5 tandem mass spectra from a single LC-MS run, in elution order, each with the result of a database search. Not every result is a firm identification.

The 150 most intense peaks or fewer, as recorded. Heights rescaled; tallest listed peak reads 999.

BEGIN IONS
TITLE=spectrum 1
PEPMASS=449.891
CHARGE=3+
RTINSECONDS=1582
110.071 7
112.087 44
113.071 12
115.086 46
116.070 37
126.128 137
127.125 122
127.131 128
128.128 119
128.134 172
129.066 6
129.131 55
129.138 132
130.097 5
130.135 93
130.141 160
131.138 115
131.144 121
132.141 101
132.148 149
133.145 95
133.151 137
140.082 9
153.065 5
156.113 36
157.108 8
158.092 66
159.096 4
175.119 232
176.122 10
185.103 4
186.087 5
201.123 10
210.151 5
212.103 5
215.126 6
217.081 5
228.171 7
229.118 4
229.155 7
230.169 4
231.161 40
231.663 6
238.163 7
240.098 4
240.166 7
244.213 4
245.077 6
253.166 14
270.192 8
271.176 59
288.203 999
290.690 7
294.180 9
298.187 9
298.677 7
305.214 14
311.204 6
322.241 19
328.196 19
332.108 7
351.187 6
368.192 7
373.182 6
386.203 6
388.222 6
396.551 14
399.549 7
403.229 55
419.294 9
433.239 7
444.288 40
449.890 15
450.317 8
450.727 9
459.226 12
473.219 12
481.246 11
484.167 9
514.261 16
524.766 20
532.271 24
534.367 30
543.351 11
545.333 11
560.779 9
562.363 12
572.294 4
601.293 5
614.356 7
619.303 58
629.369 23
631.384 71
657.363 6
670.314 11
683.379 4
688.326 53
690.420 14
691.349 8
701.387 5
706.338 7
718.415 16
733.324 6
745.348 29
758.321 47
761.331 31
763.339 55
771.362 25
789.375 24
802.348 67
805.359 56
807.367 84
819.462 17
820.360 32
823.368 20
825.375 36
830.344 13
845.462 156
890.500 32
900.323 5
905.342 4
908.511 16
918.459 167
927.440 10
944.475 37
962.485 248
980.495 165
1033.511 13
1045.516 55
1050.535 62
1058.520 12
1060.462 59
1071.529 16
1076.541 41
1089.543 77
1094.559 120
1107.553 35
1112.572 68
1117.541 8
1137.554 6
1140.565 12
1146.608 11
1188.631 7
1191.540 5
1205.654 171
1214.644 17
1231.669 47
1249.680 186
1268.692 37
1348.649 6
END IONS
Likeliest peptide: [TMTpro]-RTS[Phospho]SEDLR 95%
Share of listed intensity explained: 60%
Species: Rattus norvegicus
Residues the ladder does not order: none
Annotation: y2 at 288.203 | b6-98 at 962.485 | y1 at 175.119 | tag reporter at 128.134 | tag reporter at 130.141 | tag reporter at 132.148 | tag reporter at 126.128 | tag reporter at 133.151 | tag reporter at 129.138 | tag reporter at 127.131 | tag reporter at 127.125 | tag reporter at 131.144 | tag reporter at 128.128 | tag reporter at 131.138 | tag reporter at 132.141 | tag reporter at 133.145 | tag reporter at 130.135 | b3-98 at 631.384 | y1-17 at 158.092 | y2-17 at 271.176 | b6 at 1060.462 | y5 at 619.303 | tag reporter at 129.131 | y3 at 403.229 | y6-98 at 688.326 | imm R-17 at 112.087 | b1^2+ at 231.161 | a2 at 534.367 | y4 at 532.271 | y7-98 at 789.375 | y4-18 at 514.261 | b4-98 at 718.415 | prec^3+ at 449.890 | whole tag at 305.214 | b5^2+ at 473.219 | b2 at 562.363 | b2-17 at 545.333 | internal DL-28 at 201.123 | y1 13C at 176.122 | y1-18 at 157.108 | y2-18 at 270.192 | internal SED at 332.108 | y3-17 at 386.203 | internal ED at 245.077 | b1^2+ 13C at 231.663 | y5-18 at 601.293 | internal SE at 217.081 | y1-17 13C at 159.096 | internal DL at 229.118

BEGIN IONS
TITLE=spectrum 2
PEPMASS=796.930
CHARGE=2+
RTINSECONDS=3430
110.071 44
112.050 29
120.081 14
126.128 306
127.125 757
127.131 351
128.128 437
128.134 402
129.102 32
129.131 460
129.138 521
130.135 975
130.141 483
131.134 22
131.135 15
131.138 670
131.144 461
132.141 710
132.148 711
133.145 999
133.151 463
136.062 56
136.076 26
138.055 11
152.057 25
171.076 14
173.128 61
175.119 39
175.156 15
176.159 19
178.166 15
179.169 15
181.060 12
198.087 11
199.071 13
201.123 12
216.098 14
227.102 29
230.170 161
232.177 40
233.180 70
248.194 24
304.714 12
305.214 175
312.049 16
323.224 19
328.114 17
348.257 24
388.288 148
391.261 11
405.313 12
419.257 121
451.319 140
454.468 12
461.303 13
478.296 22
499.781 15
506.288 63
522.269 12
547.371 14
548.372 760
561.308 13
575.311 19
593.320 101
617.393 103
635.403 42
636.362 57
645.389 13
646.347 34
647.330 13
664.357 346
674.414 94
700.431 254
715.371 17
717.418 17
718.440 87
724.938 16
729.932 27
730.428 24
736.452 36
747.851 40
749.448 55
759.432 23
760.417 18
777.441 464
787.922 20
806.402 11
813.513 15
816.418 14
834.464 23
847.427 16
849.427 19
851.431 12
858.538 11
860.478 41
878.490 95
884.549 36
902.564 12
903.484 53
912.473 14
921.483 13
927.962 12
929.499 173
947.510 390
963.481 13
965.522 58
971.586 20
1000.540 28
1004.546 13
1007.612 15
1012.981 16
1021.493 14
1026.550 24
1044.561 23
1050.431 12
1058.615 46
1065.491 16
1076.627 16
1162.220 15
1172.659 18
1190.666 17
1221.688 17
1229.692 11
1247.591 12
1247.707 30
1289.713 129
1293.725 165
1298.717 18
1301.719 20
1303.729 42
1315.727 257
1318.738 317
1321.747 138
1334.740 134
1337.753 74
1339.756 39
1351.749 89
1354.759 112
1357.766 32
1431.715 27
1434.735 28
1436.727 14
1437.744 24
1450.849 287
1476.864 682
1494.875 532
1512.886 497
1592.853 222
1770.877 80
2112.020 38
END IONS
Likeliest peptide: [TMTpro]-NSSAITS[Phospho]PK[TMTpro] 99%
Share of listed intensity explained: 67%
Species: Rattus norvegicus
Residues the ladder does not order: none
Annotation: tag reporter at 133.145 | tag reporter at 130.135 | y2 at 548.372 | tag reporter at 127.125 | tag reporter at 132.148 | tag reporter at 132.141 | tag reporter at 131.138 | tag reporter at 129.138 | tag reporter at 130.141 | b5 at 777.441 | tag reporter at 133.151 | tag reporter at 131.144 | tag reporter at 129.131 | tag reporter at 128.128 | tag reporter at 128.134 | b7-98 at 947.510 | tag reporter at 127.131 | b4 at 664.357 | tag reporter at 126.128 | prec at 1592.853 | whole tag at 305.214 | y5 at 929.499 | y1 at 451.319 | b1 at 419.257 | y3-98 at 617.393 | b3 at 593.320 | b6 at 878.490 | y4-98 at 718.440 | b2 at 506.288 | a4 at 636.362 | a5 at 749.448 | b6-18 at 860.478 | b4-18 at 646.347 | y6 at 1000.540 | b5-18 at 759.432 | b8-98 at 1044.561 | tag reporter at 131.134 | a2 at 478.296 | prec-18^2+ at 787.922 | b3-18 at 575.311 | b5-17 at 760.417 | y3 at 715.371 | y8-98 at 1076.627 | tag reporter at 131.135 | y5-17 at 912.473 | y4 at 816.418 | b4-17 at 647.330 | y6-98 at 902.564 | a1 at 391.261

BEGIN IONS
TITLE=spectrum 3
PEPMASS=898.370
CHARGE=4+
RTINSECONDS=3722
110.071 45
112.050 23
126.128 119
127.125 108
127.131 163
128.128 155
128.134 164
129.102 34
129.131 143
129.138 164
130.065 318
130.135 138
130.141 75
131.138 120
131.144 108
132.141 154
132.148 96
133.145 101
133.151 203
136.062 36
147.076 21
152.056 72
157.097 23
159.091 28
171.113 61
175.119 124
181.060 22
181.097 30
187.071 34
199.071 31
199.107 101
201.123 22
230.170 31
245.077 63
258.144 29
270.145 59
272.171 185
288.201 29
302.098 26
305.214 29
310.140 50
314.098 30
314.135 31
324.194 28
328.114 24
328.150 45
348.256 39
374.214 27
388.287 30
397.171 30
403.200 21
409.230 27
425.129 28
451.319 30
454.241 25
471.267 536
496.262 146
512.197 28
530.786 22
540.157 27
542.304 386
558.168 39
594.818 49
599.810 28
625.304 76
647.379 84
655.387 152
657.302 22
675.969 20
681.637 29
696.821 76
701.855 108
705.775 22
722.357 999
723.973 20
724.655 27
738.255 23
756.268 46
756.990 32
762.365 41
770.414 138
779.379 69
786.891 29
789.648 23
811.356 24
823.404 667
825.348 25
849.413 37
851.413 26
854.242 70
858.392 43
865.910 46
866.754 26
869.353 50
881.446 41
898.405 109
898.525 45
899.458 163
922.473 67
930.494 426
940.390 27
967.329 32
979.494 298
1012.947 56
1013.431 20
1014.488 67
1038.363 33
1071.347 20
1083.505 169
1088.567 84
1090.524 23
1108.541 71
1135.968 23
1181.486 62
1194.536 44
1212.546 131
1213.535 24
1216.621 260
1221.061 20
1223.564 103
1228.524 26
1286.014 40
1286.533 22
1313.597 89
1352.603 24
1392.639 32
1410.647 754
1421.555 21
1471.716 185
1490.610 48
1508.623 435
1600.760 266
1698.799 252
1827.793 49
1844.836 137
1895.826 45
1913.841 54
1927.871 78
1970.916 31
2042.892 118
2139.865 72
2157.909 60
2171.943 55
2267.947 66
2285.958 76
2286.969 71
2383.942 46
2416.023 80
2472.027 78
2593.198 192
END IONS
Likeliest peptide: [TMTpro]-ARDPADGTQWS[Phospho]EEDT[Phospho]DEDEGVTPESHPR 99%
Share of listed intensity explained: 51%
Residues the ladder does not order: A1-D3, P4-D6, G7-T8, S11-E13, D14-D16
Annotation: y6 at 722.357 | y7 at 823.404 | b6 at 930.494 | y9 at 979.494 | b12-98 at 1600.760 | b9 at 1216.621 | tag reporter at 133.151 | b11-98 at 1471.716 | y2 at 272.171 | tag reporter at 128.134 | tag reporter at 129.138 | tag reporter at 127.131 | tag reporter at 128.128 | tag reporter at 132.141 | y4 at 496.262 | tag reporter at 129.131 | tag reporter at 130.135 | b14-98 at 1844.836 | y1 at 175.119 | tag reporter at 131.138 | tag reporter at 126.128 | b10^2+ at 701.855 | tag reporter at 127.125 | tag reporter at 131.144 | y11 at 1223.564 | tag reporter at 133.145 | internal TP at 199.107 | tag reporter at 132.148 | b3 at 647.379 | b8 at 1088.567 | y5 at 625.304 | tag reporter at 130.141 | y10 at 1108.541 | y8 at 922.473 | internal ED at 245.077 | internal TP-28 at 171.113 | internal TPE-18 at 310.140 | b13 at 1827.793 | internal TPE at 328.150 | imm H at 110.071 | b20-98^2+ at 1286.014 | a1 at 348.256 | internal AD at 187.071 | internal GV-28 at 129.102 | internal PES at 314.135 | internal TP-18 at 181.097 | whole tag at 305.214 | internal GVT at 258.144 | imm W at 159.091 | b9-18^2+ at 599.810 | b3^2+ at 324.194 | y3 at 409.230 | internal DEG at 302.098 | y12 at 1352.603 | y10-18 at 1090.524 | internal GV at 157.097 | internal VT at 201.123 | y7-18^2+ at 403.200 | b15-98^2+ at 1013.431

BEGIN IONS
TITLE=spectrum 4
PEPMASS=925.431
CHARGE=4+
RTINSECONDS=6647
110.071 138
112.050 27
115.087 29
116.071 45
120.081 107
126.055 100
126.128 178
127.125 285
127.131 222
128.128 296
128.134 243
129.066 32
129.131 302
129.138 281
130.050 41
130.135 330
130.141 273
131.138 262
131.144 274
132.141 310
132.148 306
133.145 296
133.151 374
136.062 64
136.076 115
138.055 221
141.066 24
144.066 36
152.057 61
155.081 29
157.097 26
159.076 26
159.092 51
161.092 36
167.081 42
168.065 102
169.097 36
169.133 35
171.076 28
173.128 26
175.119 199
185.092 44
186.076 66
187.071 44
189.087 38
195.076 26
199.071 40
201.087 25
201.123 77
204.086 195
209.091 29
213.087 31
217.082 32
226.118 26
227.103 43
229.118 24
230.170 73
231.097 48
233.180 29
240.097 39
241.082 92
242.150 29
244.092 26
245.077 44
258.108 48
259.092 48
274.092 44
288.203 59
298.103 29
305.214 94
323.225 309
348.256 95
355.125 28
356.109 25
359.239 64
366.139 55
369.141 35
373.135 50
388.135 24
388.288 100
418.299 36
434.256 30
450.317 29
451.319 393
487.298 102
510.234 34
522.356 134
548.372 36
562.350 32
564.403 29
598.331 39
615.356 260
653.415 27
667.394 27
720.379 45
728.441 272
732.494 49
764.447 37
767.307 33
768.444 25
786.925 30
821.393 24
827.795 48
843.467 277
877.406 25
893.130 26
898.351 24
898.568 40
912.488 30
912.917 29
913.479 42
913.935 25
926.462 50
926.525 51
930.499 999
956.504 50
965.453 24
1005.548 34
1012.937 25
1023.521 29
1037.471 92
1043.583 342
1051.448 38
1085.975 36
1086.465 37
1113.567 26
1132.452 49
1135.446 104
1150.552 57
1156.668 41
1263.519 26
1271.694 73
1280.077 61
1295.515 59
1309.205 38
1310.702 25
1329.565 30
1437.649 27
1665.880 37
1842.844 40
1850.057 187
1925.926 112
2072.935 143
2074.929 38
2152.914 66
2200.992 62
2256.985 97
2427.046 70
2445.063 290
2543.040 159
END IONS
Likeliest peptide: [TMTpro]-TS[Phospho]SGSDTDIYSFHSATEQEDLLSDIQQAIR 25% / [TMTpro]-TSSGS[Phospho]DTDIYSFHSATEQEDLLSDIQQAIR 25% / [TMTpro]-TSS[Phospho]GSDTDIYSFHSATEQEDLLSDIQQAIR 20% / [TMTpro]-T[Phospho]SSGSDTDIYSFHSATEQEDLLSDIQQAIR 15%
Annotation (top candidate): y8 at 930.499 | tag reporter at 133.151 | y9 at 1043.583 | tag reporter at 130.135 | tag reporter at 132.141 | tag reporter at 132.148 | tag reporter at 129.131 | tag reporter at 128.128 | tag reporter at 133.145 | b20-98 at 2445.063 | tag reporter at 127.125 | tag reporter at 129.138 | y7 at 843.467 | tag reporter at 131.144 | tag reporter at 130.141 | y6 at 728.441 | tag reporter at 131.138 | y5 at 615.356 | tag reporter at 128.134 | tag reporter at 127.131 | y1 at 175.119 | tag reporter at 126.128 | b20 at 2543.040 | b17-98 at 2072.935 | imm H at 110.071 | imm Y at 136.076 | imm F at 120.081 | b8 at 1135.446 | y4 at 487.298 | whole tag at 305.214 | b8-98 at 1037.471 | internal LS at 201.123 | y11 at 1271.694 | b17-18 at 2152.914 | y3 at 359.239 | b18-98 at 2200.992 | y2 at 288.203 | b9-98 at 1150.552 | internal QED at 373.135 | internal EQ at 258.108 | internal TE at 231.097 | internal ED at 245.077 | y8-17 at 913.479 | y10 at 1156.668 | internal DT-18 at 199.071 | b15-98 at 1842.844 | internal EQ-18 at 240.097 | y5-17 at 598.331 | internal DT-28 at 189.087 | internal DT at 217.082 | internal TE-18 at 213.087 | y8-18 at 912.488 | internal IQ at 242.150 | internal QED-18 at 355.125 | internal SA at 159.076 | internal LS-28 at 173.128 | b20-17^2+ at 1263.519 | b6-98 at 821.393 | internal DI at 229.118 | internal SA-18 at 141.066

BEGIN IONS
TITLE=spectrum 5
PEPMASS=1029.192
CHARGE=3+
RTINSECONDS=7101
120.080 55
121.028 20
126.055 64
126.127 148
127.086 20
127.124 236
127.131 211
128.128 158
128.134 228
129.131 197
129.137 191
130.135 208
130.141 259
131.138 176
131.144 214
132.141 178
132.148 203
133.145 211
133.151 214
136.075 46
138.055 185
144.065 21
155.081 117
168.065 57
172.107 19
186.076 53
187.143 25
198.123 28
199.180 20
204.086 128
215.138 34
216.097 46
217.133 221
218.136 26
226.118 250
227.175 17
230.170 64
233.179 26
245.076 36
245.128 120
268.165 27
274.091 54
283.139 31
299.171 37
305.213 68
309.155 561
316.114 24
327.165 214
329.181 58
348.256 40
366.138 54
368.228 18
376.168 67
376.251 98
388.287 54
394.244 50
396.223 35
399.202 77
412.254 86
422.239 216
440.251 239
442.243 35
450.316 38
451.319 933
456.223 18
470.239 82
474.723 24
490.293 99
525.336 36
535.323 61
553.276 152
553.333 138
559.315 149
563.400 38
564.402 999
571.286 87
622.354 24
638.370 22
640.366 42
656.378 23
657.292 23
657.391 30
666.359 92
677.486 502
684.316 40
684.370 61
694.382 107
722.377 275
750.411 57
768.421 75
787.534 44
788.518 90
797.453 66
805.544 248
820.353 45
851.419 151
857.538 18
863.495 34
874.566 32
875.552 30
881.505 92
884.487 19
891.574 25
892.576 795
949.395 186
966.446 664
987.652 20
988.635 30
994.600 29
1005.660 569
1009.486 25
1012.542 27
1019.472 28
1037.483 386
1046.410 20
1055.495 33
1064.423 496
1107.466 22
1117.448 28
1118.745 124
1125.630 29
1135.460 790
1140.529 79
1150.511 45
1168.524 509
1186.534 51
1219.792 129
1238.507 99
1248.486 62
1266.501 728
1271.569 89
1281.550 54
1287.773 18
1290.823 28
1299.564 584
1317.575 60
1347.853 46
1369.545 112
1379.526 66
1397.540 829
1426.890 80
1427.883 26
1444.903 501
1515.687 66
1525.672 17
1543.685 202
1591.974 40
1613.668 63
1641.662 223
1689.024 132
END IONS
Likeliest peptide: [TMTpro]-ANS[Phospho]YEDAMMPFPGATIISQLLK[TMTpro] 99%
Share of listed intensity explained: 82%
Species: Rattus norvegicus
Residues the ladder does not order: none
Annotation: y2 at 564.402 | y1 at 451.319 | b9 at 1397.540 | y5 at 892.576 | b7 at 1135.460 | b8 at 1266.501 | b6-98 at 966.446 | b9-98 at 1299.564 | y6 at 1005.660 | b8-98 at 1168.524 | y3 at 677.486 | y11 at 1444.903 | b6 at 1064.423 | b7-98 at 1037.483 | b4-98 at 722.377 | tag reporter at 130.141 | internal PGA at 226.118 | y4 at 805.544 | internal PGATI at 440.251 | tag reporter at 127.124 | tag reporter at 128.134 | b11 at 1641.662 | internal PF-28 at 217.133 | internal PGAT at 327.165 | tag reporter at 131.144 | tag reporter at 133.151 | tag reporter at 133.145 | tag reporter at 127.131 | tag reporter at 130.135 | tag reporter at 132.148 | b11-98 at 1543.685 | tag reporter at 129.131 | tag reporter at 129.137 | b5 at 949.395 | tag reporter at 132.141 | tag reporter at 131.138 | tag reporter at 128.128 | b5-98 at 851.419 | b3-98 at 559.315 | tag reporter at 126.127 | internal PGATII at 553.333 | y13 at 1689.024 | y8 at 1219.792 | y7 at 1118.745 | internal PF at 245.128 | internal PG at 155.081 | a9 at 1369.545 | a8 at 1238.507 | b2 at 490.293 | b1 at 376.251 | y4-17 at 788.518 | internal PFPGAT at 571.286 | internal PFPGA at 470.239 | y11-18 at 1426.890 | internal PFPG at 399.202 | whole tag at 305.213 | internal MPF at 376.168 | b9-18 at 1379.526 | a11 at 1613.668 | b8-18 at 1248.486 | internal ISQ at 329.181 | imm F at 120.080 | imm Y at 136.075 | internal SQ at 216.097 | y10 at 1347.853 | b4 at 820.353 | y4-18 at 787.534 | a1 at 348.256 | y12 at 1591.974 | internal ED at 245.076 | internal TI at 215.138 | y5-18 at 874.566 | y5-17 at 875.552 | y6-17 at 988.635 | y9 at 1290.823 | b7-18 at 1117.448 | internal PF-28 13C at 218.136 | y11-18 13C at 1427.883 | internal TI-28 at 187.143 | internal EDA at 316.114 | b3 at 657.292 | a7 at 1107.466 | internal II-28 at 199.180 | b6-18 at 1046.410 | y6-18 at 987.652 | internal PG-28 at 127.086 | internal II at 227.175

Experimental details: The sample analysed here came from Rattus norvegicus. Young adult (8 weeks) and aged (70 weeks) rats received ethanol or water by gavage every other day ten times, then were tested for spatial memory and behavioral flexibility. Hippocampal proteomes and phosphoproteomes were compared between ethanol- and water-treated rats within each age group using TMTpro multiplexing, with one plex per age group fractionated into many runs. Conditions of this sample: material: hippocampus; time: aged (70 weeks old at start); extract: phosphopeptide enrichment; tmt mix: ethanol gavage and water gavage rats; fraction: 11. Protease: trypsin. Spectrometer: Q Exactive HF.